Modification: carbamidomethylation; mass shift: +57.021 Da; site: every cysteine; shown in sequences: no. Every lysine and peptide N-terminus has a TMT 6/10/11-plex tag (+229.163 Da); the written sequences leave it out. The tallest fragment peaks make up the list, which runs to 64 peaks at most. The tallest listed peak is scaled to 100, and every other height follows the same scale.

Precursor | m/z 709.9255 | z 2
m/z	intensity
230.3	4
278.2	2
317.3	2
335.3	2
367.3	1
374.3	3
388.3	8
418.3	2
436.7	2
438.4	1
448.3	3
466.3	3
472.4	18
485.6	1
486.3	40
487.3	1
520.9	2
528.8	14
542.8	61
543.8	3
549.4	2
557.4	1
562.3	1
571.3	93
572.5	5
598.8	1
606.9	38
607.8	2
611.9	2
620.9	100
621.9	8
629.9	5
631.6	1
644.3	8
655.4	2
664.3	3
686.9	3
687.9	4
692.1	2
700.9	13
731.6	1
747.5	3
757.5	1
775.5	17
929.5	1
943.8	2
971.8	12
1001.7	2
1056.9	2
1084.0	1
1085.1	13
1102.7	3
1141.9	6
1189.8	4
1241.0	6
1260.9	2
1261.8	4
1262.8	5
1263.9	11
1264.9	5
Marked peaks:
278.2 → y2 +VC
335.3 → y3 +G
448.3 → y4 +I
644.3 → y6 +PV
1001.7 → y7 +K
1102.7 → y8 +T
775.5 → b3 +STK
971.8 → b5 +PV
486.3 → b5^2
1085.1 → b6 +I
1141.9 → b7 +G
571.3 → b7^2
1241.0 → b8 +V
620.9 → b8^2
747.5 → a3
943.8 → a5
542.8 → b6^2 or y8-H2O^2
700.9 → p-H2O^2
Proposed sequence: STKPVIGVC, probability 99%
Mods: only the fixed ones; Elemental formula: C57[13C]8H113N13[15N]2O17S; Calculated monoisotopic mass: 1417.8369 Da; Precursor error: -0.3 ppm; Backbone bonds with an ion: 7 of 8; Protein match: Cobalamin synthesis protein P47K (PAPYR_6463, A0ABQ8UME8); Position in protein: 679-687; Taxon: Paratrimastix pyriformis; Observed mass: 1417.836 Da; Peptide ends: one end was not made by the enzyme; Residues whose order the peaks leave open: P4-V5

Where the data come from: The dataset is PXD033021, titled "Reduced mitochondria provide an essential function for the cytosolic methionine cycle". Species of origin: Paratrimastix pyriformis. Conditions of this sample: material: cells; tmt channels: differential centrifugation subcellular fractions (LOPIT). Proteins were subjected to digestion with trypsin. The mass spectrometer used was Orbitrap Fusion, with CID as the fragmentation method. Fragment tolerance: 0.5 m/z.